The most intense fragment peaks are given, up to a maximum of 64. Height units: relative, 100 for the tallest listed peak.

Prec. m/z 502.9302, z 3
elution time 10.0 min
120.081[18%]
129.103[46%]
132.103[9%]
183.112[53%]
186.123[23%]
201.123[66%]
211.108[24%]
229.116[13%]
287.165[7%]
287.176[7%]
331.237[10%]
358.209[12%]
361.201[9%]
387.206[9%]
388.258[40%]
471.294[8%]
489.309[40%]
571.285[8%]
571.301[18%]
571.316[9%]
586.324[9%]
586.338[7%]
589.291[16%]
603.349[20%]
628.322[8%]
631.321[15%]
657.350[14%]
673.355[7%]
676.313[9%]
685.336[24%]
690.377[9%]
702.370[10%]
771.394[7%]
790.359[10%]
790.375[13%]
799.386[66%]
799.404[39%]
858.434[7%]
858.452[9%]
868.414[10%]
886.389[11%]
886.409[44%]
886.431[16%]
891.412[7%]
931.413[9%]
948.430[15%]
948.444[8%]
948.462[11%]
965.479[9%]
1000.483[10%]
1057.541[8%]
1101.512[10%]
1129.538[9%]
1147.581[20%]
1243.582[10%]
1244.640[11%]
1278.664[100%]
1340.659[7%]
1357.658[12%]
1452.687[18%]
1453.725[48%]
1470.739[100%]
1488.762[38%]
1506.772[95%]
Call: EVGFRGGNSNTGKAL
Match confidence: 0.99
Elemental formula: C63H103N21O22
Monoisotopic mass: 1505.7587 Da
Share of listed intensity explained: 49%
Taxon: Homo sapiens
Interpreted peaks: immonium F = 120.081 | y1 = 132.103 | y4-NH3^2+ = 186.123 | a2 = 201.123 | b2-H2O = 211.108 | b2 = 229.116 | TGK internal = 287.176 | y3 = 331.237 | TGKA internal = 358.209 | GFR internal = 361.201 | y4 = 388.258 | y5-H2O = 471.294 | y5 = 489.309 | b5-H2O = 571.301 | y6-NH3 = 586.324 | y6 = 603.349 | b6-H2O = 628.322 | y13-NH3^2+ = 631.321 | y7-NH3 = 673.355 | y7 = 690.377 | b8-H2O = 799.386 | b9-H2O = 886.431 | y11-NH3 = 1057.541 | b11-H2O = 1101.512 | y13 = 1278.664 | b14-H2O = 1357.658 | precursor = 1506.772

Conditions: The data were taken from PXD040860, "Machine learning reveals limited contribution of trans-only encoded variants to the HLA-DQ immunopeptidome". The sample was obtained from Homo sapiens. The experiment did not involve protease digestion of the sample. MS used: TripleTOF 5600.